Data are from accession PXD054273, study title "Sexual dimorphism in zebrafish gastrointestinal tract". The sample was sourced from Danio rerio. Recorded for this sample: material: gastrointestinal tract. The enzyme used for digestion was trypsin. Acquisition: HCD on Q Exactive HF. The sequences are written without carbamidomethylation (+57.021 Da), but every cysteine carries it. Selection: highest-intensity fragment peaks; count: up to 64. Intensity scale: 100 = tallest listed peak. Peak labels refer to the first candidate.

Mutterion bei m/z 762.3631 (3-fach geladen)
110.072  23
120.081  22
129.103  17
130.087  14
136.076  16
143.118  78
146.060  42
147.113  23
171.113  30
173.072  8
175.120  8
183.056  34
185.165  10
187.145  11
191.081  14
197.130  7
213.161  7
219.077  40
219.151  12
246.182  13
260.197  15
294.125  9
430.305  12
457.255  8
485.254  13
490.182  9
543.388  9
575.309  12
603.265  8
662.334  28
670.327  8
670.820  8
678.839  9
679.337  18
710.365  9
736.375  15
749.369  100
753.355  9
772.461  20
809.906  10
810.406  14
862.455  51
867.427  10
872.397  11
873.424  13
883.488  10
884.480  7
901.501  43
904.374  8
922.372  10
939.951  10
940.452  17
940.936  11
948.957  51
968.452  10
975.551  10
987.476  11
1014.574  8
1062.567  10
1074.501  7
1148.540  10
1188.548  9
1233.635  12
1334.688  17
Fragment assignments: {"y7": 749.369, "a2": 143.118, "y8": 862.455, "y17++": 948.957, "b2": 171.113, "y6": 662.334, "y1": 147.113, "imm. H": 110.072, "imm. F": 120.081, "y1-H2O": 129.103, "y13": 1334.688, "y17-NH3++": 940.452, "imm. Y": 136.076, "y14++": 736.375, "y2": 260.197, "y15++ 13C": 810.406, "y1-NH3": 130.087, "y5": 575.309, "y12": 1233.635, "y10": 1062.567, "y16++": 867.427, "y15++": 809.906, "y17-H2O++": 939.951, "y9": 975.551}
Candidate peptides:
1) GLW[+31.9898]YDFHTGNSLISSGEEIK 0.90
Modifications: dioxidation on W3; Formula: C102H149N25O35; Explained intensity: 54%; Organism: Danio rerio; Order taken from the database: G1-L2, G9-N10, G16-E18